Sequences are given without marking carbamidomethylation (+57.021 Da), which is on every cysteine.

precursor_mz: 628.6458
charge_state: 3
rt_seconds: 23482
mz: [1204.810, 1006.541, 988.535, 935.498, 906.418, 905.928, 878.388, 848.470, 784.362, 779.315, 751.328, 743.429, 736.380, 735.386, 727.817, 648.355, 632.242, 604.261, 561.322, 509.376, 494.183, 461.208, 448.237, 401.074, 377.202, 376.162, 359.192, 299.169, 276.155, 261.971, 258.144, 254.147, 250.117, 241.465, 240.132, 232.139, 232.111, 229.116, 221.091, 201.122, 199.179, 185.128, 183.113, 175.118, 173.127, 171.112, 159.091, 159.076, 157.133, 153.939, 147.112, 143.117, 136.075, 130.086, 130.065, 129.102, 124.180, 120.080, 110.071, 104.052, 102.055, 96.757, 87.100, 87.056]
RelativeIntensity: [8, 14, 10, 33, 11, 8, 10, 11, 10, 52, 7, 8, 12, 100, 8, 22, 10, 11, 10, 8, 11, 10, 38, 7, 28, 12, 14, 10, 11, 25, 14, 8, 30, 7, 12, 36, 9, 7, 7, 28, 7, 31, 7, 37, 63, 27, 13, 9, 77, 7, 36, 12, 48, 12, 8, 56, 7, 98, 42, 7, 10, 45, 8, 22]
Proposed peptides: {"LGDCWFVASLSSLATEK": "99%"}
PTMs: only the fixed ones
Elemental formula: C84H130N20O27S
Precursor mass error: +1.1 ppm
Share of listed intensity explained: 63%
Bond coverage: 13 of 16
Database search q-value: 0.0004
Observed mass: 1882.916 Da
Order not fixed by the main ion series: L1-G2, D3-W5
Identified fragments: 147.112 [y1 +K], 276.155 [y2 +E], 377.202 [y3 +T], 448.237 [y4 +A], 561.322 [y5 +L], 648.355 [y6 +S], 735.386 [y7 +S], 848.470 [y8 +L], 935.498 [y9 +S], 1006.541 [y10 +A], 171.112 [b2 +LG], 632.242 [b5 +DCW], 779.315 [b6 +F], 878.388 [b7 +V], 129.102 [y1-H2O], 130.086 [y1-NH3], 359.192 [y3-H2O], 988.535 [y10-H2O], 143.117 [a2], 258.144 [a3], 157.133 [int. LA-CO], 159.076 [int. AS], 173.127 [int. SL-CO], 183.113 [int. SL-H2O], 185.128 [int. LA], 201.122 [int. SL], 494.183 [int. CWF], 102.055 [immonium E], 120.080 [immonium F], 159.091 [immonium W]

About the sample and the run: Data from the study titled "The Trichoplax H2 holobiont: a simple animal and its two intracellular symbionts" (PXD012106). Sampled organism(s): Trichoplax sp. H2. Sample conditions: material: whole animals. Digestion of the proteins employed trypsin. The fragmentation method was HCD, and the measurements were made on Q Exactive.